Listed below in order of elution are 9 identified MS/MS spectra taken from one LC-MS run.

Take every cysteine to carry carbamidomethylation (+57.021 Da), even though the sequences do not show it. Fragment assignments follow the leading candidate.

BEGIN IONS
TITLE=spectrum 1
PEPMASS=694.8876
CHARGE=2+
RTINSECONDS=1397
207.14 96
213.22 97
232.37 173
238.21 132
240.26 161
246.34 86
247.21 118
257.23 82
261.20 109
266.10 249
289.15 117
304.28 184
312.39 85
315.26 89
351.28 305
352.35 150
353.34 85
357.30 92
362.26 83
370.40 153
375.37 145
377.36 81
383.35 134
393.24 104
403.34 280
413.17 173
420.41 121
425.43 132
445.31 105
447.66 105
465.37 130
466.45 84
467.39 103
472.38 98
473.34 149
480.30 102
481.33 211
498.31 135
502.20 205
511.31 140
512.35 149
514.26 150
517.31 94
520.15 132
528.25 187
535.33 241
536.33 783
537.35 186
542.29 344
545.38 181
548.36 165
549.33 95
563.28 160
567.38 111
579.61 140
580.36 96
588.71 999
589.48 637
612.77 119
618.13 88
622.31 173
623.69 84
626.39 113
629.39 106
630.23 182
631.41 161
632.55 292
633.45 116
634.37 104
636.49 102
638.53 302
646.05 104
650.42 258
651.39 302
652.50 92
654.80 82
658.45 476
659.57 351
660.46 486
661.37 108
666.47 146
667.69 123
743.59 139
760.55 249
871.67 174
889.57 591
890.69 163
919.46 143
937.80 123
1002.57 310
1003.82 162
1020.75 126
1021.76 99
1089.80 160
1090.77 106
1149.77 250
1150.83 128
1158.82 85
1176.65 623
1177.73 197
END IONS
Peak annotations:
b2 213.22
y2 240.26
a5 472.38
y4-NH3 481.33
y4 498.31
y10 2+ 588.71
b6 629.39
y5 632.55
y5 iso1 633.45
y11 2+ 638.53
y6 760.55
y7 889.57
y7 iso1 890.69
y8 1002.57
b9 1020.75
b9 iso1 1021.76
y9 1089.80
y9 iso1 1090.77
b10 1149.77
b10 iso1 1150.83
y10 1176.65
y10 iso1 1177.73
Proposed peptide: IVSSIEQK[Label:13C(6)]EESK[Label:13C(6)] 99%
Modifications: a heavy SILAC label on K8 and a heavy SILAC label on K12
Formula: C46[13C]12H101N15O23
Precursor mass error: +0.7 ppm
Cleavages seen: 10 of 11

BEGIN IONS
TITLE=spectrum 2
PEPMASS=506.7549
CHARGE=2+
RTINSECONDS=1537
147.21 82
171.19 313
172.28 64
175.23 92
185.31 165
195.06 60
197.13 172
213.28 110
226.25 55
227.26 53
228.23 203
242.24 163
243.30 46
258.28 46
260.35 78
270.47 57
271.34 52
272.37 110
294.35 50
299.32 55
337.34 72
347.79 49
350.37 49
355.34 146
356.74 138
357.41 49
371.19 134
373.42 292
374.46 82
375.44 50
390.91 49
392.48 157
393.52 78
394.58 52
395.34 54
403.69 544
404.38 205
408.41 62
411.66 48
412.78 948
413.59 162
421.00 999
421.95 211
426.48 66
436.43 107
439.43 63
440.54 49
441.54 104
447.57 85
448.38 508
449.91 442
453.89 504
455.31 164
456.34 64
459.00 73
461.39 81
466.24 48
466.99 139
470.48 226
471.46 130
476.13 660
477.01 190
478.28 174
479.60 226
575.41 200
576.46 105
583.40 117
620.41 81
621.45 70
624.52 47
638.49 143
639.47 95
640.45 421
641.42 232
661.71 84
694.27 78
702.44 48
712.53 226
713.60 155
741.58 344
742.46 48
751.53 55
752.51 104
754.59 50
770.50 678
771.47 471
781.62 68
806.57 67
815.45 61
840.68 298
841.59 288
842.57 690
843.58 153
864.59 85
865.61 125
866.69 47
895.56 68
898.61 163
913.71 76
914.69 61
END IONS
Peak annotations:
b2 171.19
b3 272.37
b4-H2O 355.34
b4 373.42
b4 iso1 374.46
y3-H2O 436.43
y4 583.40
y5 640.45
y5 iso1 641.42
y6 741.58
y6 iso1 742.46
y7 842.57
y7 iso1 843.58
y8-H2O 895.56
y8 913.71
Proposed peptide: VATTGEWDK[Label:13C(6)] 98%
Modifications: a heavy SILAC label on K9
Formula: C38[13C]6H67N11O16
Precursor mass error: -1.6 ppm
Cleavages seen: 5 of 8

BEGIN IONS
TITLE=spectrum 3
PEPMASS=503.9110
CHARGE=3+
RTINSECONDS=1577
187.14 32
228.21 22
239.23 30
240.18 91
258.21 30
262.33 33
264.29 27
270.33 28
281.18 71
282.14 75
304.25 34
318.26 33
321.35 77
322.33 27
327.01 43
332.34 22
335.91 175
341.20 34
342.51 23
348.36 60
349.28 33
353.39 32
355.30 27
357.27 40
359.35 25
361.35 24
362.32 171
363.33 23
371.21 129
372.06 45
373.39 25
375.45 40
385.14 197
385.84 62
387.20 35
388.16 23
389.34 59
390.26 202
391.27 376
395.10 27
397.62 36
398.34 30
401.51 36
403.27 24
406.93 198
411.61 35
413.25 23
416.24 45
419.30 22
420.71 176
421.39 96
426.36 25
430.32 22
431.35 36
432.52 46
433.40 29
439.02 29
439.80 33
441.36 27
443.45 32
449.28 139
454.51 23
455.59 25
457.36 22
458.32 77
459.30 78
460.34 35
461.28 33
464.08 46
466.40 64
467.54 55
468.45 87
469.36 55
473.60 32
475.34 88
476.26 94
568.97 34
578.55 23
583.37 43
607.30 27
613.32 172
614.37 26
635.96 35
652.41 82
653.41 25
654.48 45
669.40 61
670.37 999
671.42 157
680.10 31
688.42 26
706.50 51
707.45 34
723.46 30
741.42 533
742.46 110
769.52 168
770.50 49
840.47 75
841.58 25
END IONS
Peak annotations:
y2 240.18
b6 2+ or y6 2+ 335.91
y3 355.30
b7-H2O 2+ 362.32
b7 2+ 371.21
y7 2+ 385.14
y8 2+ or b8 2+ 420.71
b9 2+ 449.28
b5 583.37
y5 613.32
y5 iso1 614.37
b6-H2O or y6-H2O 652.41
y6 or b6 670.37
b7 741.42
b7 iso1 742.46
y7 769.52
y7 iso1 770.50
Proposed peptide: K[Label:13C(6)]DGFESAVGEEDSK[Label:13C(6)] 98%
Modifications: a heavy SILAC label on K1 and a heavy SILAC label on K14
Formula: C50[13C]12H96N16O27
Precursor mass error: +5.2 ppm
Cleavages seen: 5 of 13

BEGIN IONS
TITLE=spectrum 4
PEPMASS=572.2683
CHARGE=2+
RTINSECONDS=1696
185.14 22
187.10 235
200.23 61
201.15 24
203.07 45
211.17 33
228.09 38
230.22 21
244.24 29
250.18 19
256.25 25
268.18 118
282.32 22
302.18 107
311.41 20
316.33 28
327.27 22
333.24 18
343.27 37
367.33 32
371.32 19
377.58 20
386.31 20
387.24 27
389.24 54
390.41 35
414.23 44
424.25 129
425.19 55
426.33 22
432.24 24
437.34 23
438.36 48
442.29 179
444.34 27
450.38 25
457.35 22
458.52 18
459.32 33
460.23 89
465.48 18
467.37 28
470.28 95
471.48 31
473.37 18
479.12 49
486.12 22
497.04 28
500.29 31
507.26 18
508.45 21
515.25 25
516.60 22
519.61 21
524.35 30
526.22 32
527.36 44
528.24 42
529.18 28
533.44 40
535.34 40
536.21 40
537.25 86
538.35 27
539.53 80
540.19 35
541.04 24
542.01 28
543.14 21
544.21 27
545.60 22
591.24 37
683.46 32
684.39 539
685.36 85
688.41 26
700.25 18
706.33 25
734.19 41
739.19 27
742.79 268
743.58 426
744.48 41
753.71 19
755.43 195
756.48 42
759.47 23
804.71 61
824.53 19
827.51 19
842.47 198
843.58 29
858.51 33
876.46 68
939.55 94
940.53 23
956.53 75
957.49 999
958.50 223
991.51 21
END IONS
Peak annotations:
b2 187.10
y2 268.18
b3 302.18
y3 367.33
b4 389.24
y4 438.36
b5-H2O 442.29
b5 460.23
y9-H2O 2+ 470.28
y5-H2O 535.34
b6 591.24
y6 684.39
y6 iso1 685.36
b7-H2O 688.41
b7 706.33
y7 755.43
y7 iso1 756.48
y8 842.47
y8 iso1 843.58
b9-H2O 858.51
b9 876.46
y9-H2O 939.55
y9 957.49
y9 iso1 958.50
b10 991.51
Proposed peptide: SVDSAMDAVDK[Label:13C(6)] 99%
Modifications: a heavy SILAC label on K11
Formula: C39[13C]6H76N12O20S
Precursor mass error: -0.0 ppm
Cleavages seen: 9 of 10

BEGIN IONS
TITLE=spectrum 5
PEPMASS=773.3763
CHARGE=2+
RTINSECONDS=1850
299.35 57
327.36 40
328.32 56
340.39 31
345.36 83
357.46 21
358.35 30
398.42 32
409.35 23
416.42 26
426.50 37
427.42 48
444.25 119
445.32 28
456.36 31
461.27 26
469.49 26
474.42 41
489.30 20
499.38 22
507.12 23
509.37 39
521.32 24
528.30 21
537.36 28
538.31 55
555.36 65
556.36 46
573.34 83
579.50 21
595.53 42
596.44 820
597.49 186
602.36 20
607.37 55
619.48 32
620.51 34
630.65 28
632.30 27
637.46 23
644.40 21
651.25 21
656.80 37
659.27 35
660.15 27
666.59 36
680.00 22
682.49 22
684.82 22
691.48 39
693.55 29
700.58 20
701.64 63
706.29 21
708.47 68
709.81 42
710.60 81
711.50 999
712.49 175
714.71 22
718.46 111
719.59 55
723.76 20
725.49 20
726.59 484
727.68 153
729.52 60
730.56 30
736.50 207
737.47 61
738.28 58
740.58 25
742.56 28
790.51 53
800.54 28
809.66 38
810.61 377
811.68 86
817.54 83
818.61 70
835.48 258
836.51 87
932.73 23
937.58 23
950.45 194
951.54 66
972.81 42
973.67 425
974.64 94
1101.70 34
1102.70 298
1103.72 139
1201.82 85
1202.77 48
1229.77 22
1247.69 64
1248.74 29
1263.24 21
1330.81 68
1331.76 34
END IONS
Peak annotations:
y2 299.35
b3-H2O 327.36
b3-NH3 328.32
b3 345.36
y3 398.42
a4 416.42
b4-NH3 427.42
b4 444.25
b4 iso1 445.32
y4 499.38
b5-H2O 555.36
b5 573.34
y5-NH3 579.50
y5 596.44
y5 iso1 597.49
y6-H2O 693.55
a6 708.47
y6 711.50
y6 iso1 712.49
b6-H2O 718.46
b6-H2O iso1 719.59
b6 736.50
b6 iso1 737.47
y7 810.61
y7 iso1 811.68
b7-H2O 817.54
b7 835.48
b7 iso1 836.51
b8 950.45
b8 iso1 951.54
y8 973.67
y8 iso1 974.64
y9 1102.70
y9 iso1 1103.72
y10 1201.82
y10 iso1 1202.77
b11-H2O 1229.77
b11 1247.69
b11 iso1 1248.74
y11 1330.81
y11 iso1 1331.76
Proposed peptide: SQEVEYVDPTVNR[Label:13C(6)15N(4)] 99%
Modifications: a heavy SILAC label on R13
Formula: C59[13C]6H102N14[15N]4O25
Precursor mass error: +2.2 ppm
Cleavages seen: 10 of 12

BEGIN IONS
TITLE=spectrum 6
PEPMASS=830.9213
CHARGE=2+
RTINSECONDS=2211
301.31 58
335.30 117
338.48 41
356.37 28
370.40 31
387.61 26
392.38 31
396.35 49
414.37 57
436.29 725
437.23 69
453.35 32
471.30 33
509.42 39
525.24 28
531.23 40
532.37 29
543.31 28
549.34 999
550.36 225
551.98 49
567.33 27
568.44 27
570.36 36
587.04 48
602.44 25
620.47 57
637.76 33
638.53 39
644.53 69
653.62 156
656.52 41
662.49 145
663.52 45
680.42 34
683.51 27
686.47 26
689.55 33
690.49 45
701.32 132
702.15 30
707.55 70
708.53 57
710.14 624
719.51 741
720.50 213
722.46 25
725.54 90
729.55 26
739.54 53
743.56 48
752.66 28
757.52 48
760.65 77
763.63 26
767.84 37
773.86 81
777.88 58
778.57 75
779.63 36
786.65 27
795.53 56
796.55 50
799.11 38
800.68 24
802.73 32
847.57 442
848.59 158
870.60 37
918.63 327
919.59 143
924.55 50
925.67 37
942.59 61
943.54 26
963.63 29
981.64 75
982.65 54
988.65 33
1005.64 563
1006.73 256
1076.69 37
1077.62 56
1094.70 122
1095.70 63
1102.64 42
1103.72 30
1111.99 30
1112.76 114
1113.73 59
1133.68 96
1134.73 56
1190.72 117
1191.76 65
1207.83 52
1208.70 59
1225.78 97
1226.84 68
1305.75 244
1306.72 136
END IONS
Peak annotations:
y2 335.30
b3 356.37
y3 436.29
y3 iso1 437.23
b4-H2O 453.35
b4 471.30
y4 549.34
y4 iso1 550.36
b6-H2O 638.53
y12 2+ 653.62
b6 656.52
y5 662.49
y5 iso1 663.52
y13 2+ 710.14
y6 719.51
y6 iso1 720.50
b7-H2O 725.54
b7 743.56
y7 847.57
y7 iso1 848.59
y8 918.63
y8 iso1 919.59
b9-H2O 924.55
b9-H2O iso1 925.67
b9 942.59
b9 iso1 943.54
b10-H2O 981.64
y9-NH3 988.65
y9 1005.64
y9 iso1 1006.73
b11-H2O 1094.70
b11 1112.76
b11 iso1 1113.73
y10 1133.68
y10 iso1 1134.73
y11 1190.72
y11 iso1 1191.76
b12-H2O 1207.83
b12-NH3 1208.70
b12 1225.78
b12 iso1 1226.84
y12 1305.75
y12 iso1 1306.72
Proposed peptide: ELLN[Deamidated]GQSAQGIITCR 99%
Modifications: deamidation on N4
Formula: C68H117N21O25S
Precursor mass error: +1.8 ppm
Cleavages seen: 12 of 14

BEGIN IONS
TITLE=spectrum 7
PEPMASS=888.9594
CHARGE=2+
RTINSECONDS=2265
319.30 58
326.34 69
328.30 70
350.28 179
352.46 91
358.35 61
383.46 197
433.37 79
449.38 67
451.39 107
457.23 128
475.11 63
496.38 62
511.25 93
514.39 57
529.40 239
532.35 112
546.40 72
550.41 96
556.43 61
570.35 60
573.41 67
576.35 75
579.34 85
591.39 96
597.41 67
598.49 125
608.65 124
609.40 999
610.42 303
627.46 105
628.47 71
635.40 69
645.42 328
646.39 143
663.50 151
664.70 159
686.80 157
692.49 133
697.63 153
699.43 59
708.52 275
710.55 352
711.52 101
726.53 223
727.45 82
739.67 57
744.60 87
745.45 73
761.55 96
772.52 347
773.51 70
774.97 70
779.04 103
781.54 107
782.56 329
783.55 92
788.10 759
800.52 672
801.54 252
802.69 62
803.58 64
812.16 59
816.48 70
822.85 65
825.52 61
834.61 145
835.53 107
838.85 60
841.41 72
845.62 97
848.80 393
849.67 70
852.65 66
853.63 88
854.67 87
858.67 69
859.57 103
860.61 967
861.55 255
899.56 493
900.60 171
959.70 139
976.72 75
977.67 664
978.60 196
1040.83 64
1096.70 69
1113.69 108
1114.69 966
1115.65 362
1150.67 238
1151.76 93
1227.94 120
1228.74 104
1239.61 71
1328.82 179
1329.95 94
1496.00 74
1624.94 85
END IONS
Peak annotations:
b3 350.28
y3 383.46
b4 449.38
b5-H2O 532.35
b5 550.41
y5-H2O 591.39
y5 609.40
y5 iso1 610.42
a6 635.40
b6-H2O 645.42
b6-H2O iso1 646.39
b6 663.50
y6-H2O 692.49
y6 710.55
y6 iso1 711.52
a7 772.52
y7 781.54
b7-H2O 782.56
b7-H2O iso1 783.55
y14 2+ 788.10
b7 800.52
b7 iso1 801.54
y15 2+ 845.62
b8 899.56
b8 iso1 900.60
y9 977.67
y10-H2O 1096.70
y10 1114.69
y10 iso1 1115.65
b11-H2O 1150.67
b11-H2O iso1 1151.76
y12 1328.82
y12 iso1 1329.95
b14 1496.00
b15 1624.94
Proposed peptide: SDFVTLHVPATPETEK[Label:13C(6)] 99%
Modifications: a heavy SILAC label on K16
Formula: C73[13C]6H123N19O27
Precursor mass error: +0.3 ppm
Cleavages seen: 14 of 15

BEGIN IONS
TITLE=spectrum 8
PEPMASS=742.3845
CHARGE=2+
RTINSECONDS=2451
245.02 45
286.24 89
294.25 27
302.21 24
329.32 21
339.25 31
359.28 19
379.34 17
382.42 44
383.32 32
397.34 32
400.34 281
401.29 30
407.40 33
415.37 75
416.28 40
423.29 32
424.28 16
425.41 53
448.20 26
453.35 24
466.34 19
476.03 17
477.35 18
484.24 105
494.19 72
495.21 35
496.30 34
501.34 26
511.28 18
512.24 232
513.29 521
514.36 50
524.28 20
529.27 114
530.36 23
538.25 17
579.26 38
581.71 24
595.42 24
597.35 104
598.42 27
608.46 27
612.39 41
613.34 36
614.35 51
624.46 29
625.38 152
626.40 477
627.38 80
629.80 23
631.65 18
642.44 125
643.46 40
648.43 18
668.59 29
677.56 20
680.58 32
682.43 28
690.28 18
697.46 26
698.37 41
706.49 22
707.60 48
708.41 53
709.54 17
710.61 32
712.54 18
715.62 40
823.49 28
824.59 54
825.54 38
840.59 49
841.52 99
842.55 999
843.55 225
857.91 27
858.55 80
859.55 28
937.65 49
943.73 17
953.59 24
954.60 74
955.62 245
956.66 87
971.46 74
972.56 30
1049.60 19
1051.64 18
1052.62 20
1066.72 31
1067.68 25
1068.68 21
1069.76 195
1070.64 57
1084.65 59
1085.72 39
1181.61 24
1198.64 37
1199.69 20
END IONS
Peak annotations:
b3 or y2 286.24
b4-H2O 397.34
y3 400.34
y3 iso1 401.29
b4 415.37
a5 501.34
b5-H2O 511.28
b5-NH3 512.24
y4 513.29
y4 iso1 514.36
b5 529.27
b5 iso1 530.36
y5-H2O 608.46
a6 614.35
b6-H2O 624.46
b6-NH3 625.38
y5 626.40
y5 iso1 627.38
b6 642.44
b6 iso1 643.46
y7-H2O 824.59
b8-NH3 841.52
y7 842.55
y7 iso1 843.55
b8 858.55
b8 iso1 859.55
y8-H2O 937.65
b9-H2O 953.59
b9-NH3 954.60
y8 955.62
y8 iso1 956.66
b9 971.46
b9 iso1 972.56
y9-H2O 1051.64
y9-NH3 1052.62
b10-H2O 1066.72
y9 1069.76
y9 iso1 1070.64
b10 1084.65
b10 iso1 1085.72
Proposed peptide: IGDENLTDIINTR[Label:13C(6)15N(4)] 99%
Modifications: a heavy SILAC label on R13
Formula: C55[13C]6H104N14[15N]4O24
Precursor mass error: -0.6 ppm
Cleavages seen: 6 of 12

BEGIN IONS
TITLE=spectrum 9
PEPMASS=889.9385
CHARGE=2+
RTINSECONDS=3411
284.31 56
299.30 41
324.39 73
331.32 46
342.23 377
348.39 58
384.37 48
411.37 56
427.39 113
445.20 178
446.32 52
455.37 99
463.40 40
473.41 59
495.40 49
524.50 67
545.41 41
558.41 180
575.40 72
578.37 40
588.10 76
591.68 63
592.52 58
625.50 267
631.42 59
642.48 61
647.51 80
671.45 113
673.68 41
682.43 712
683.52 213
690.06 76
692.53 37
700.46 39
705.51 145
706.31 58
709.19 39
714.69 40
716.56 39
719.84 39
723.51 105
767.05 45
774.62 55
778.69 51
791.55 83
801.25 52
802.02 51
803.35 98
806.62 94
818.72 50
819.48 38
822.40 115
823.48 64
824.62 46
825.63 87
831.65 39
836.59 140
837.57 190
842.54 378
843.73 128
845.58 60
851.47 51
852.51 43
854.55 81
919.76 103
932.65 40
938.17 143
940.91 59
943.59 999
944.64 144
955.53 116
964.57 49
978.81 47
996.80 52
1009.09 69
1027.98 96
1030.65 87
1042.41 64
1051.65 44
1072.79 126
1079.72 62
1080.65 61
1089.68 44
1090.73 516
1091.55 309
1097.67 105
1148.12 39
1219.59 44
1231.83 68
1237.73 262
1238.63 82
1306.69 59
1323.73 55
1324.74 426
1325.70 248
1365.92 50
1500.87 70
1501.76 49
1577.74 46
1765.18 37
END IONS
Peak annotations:
y2 284.31
b3-H2O 324.39
b3 342.23
a4 427.39
b4 455.37
b5-H2O 524.50
y5 625.50
b6-H2O 671.45
y6 682.43
y6 iso1 683.52
b7-H2O 818.72
b7 836.59
y7 842.54
y7 iso1 843.73
b8-H2O 919.76
y8 943.59
y8 iso1 944.64
b9-H2O 1079.72
y9 1090.73
y9 iso1 1091.55
b9 1097.67
y10 1237.73
y10 iso1 1238.63
y11-H2O 1306.69
y11 1324.74
y11 iso1 1325.70
Proposed peptide: LDLISFFTCGPDEVR[Label:13C(6)15N(4)] 99%
Modifications: a heavy SILAC label on R15
Formula: C73[13C]6H121N15[15N]4O25S
Precursor mass error: +2.3 ppm
Cleavages seen: 9 of 14

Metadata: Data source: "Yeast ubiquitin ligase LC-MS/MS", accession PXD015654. Derived from Saccharomyces cerevisiae. The study screens for substrates of the yeast ubiquitin ligase Hrt3 (F-box subunit of the SCF complex) by combining SILAC quantitative proteomics with Hrt3 overexpression and knockout. Light- and heavy-labelled cultures are mixed, and ubiquitin conjugates or total lysates are separated by SDS-PAGE into gel slices for LC-MS/MS. SILAC light/heavy Lys/Arg cultures mixed 1:1, glass-bead lysis under denaturing conditions, Ni-NTA enrichment of ubiquitin conjugates, 10% SDS-PAGE gel slices, in-gel trypsin digestion; LC-MS/MS on LTQ Orbitrap Velos. Experimental condition: material: cells; medium: synthetic complete medium (SILAC light/heavy); time: early logarithmic phase. Protease: trypsin. Acquired on LTQ Orbitrap Velos with CID. Fragment tolerance: 0.5 m/z.